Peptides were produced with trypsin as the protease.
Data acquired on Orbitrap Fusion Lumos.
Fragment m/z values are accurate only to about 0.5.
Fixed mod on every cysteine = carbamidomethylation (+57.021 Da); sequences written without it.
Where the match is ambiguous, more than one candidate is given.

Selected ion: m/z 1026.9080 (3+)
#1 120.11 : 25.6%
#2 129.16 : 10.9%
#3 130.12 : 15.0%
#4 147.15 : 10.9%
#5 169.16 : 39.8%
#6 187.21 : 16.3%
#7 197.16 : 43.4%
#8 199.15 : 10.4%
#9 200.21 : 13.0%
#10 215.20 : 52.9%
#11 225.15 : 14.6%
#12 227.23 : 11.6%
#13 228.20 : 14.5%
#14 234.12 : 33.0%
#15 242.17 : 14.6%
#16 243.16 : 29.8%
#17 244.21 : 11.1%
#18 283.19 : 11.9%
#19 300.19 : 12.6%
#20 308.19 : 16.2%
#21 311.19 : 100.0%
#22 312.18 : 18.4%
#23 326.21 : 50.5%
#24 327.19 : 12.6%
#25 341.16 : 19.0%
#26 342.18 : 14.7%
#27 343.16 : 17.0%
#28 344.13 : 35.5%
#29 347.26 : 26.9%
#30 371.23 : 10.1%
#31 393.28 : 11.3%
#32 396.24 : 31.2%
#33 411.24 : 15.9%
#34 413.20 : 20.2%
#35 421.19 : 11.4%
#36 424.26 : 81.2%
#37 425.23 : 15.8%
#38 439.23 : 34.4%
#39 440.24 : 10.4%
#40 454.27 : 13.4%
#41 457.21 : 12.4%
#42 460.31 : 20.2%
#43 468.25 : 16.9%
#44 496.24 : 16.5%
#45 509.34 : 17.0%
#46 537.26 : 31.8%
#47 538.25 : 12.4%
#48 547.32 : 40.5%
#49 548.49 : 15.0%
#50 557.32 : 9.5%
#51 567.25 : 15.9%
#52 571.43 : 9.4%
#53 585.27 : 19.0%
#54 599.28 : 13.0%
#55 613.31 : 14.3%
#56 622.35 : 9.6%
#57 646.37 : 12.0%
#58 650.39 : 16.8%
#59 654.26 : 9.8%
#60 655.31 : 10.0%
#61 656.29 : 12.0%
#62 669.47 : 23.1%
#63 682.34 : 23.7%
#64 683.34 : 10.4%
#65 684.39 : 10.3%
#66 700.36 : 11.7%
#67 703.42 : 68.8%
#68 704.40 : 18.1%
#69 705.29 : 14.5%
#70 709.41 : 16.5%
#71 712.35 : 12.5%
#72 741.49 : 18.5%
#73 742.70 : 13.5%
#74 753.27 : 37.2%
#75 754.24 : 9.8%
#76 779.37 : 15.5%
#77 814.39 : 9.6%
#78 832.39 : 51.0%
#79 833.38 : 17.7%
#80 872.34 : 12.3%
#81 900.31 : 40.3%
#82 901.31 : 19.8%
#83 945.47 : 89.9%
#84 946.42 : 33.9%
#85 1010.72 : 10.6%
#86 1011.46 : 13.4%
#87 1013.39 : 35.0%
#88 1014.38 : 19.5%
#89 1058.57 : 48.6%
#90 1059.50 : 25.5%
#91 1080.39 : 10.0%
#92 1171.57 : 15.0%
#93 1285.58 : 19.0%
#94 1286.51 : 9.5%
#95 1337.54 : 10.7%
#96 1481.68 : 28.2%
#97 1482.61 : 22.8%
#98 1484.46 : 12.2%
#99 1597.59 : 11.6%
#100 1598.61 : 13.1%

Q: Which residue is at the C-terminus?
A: K (lysine).

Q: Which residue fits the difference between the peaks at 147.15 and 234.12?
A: A difference of 86.97 is observed; it matches serine (S), residue mass 87.03.

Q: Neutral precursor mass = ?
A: 3077.702 Da, obtained as 3 × (m/z − 1.00728).

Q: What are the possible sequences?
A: ELTLQPFNHWAFIPVNLILEGVSLLSK (99%)

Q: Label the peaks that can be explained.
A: immonium F = 120.11, y1 = 147.15, a2 = 215.20, y2 = 234.12, b2 = 243.16, b3-H2O = 326.21, b3 = 344.13, y3 = 347.26, b4-H2O = 439.23, b4-H2O+i = 440.24, b4 = 457.21, y4 = 460.31, y5 = 547.32, y5+i = 548.49, a5 = 557.32, b5-H2O = 567.25, b5 = 585.27, y6 = 646.37, b11²⁺ = 669.47, b6 = 682.34, b6+i = 683.34, y7 = 703.42, y7+i = 704.40, y14²⁺ = 741.49, y8-H2O = 814.39, y8 = 832.39, y8+i = 833.38, y9 = 945.47, y9+i = 946.42, b17²⁺ = 1011.46, y10 = 1058.57, y10+i = 1059.50, y11 = 1171.57, b11 = 1337.54

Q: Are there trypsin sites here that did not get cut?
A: None present.

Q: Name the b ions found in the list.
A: b2, b3, b4, b5, b6, b11 and b17.